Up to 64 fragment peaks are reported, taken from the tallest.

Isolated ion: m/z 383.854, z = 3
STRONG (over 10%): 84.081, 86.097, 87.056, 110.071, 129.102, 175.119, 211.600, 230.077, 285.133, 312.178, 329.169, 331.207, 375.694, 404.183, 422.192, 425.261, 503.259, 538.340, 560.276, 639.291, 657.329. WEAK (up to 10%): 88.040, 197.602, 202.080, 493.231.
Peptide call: HFHAPGGN[+0.9840]GVR
Reliability: firm
Mods: deamidation on N8; Calculated monoisotopic mass: 1148.5475 Da; Explained intensity: 54%; Backbone bonds with an ion: 7 of 10; Taxon: Pseudomonas putida; Residues whose order the peaks leave open: H1-F2, G7-N8, G9-V10
What each peak is: immonium H (110.071) | y1 (175.119) | b3++ (211.600) | int GGN[+0.9840] (230.077) | b2 (285.133) | y7++ (329.169) | y3 (331.207) | b3-H2O (404.183) | b3 (422.192) | b4 (493.231) | y5 (503.259) | y6 (560.276) | y7 (657.329)

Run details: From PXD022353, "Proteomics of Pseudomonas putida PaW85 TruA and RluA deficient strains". Taxon: Pseudomonas putida KT2440. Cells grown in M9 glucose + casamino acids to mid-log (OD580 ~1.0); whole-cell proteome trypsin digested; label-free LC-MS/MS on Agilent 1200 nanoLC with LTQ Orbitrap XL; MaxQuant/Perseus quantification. Recorded for this sample: strain: PaW85 (KT2440 isogenic); material: whole cells; genotype: rluA deletion; medium: M9 glucose + casamino acids; time: mid-log phase. Protease used: trypsin. Measured on LTQ Orbitrap XL.